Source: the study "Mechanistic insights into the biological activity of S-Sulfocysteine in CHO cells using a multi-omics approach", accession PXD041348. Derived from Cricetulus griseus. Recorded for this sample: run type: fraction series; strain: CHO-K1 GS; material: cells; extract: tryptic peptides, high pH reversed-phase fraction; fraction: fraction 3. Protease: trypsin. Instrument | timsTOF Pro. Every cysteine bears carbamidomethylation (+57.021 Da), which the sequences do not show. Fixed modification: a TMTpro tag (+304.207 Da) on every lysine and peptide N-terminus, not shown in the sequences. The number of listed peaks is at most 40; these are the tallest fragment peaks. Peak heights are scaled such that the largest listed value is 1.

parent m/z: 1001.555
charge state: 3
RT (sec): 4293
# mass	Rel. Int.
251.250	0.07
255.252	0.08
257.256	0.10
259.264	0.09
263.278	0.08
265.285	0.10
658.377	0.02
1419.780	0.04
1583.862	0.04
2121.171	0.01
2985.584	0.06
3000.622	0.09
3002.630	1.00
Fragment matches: 658.377 -> b6 2+; 1419.780 -> y12; 1583.862 -> b9; 3002.630 -> prec
Call: TGQEYKPGNPPSAAAQSASTK
Assignment confidence: 60%
Observed mass: 3001.643 Da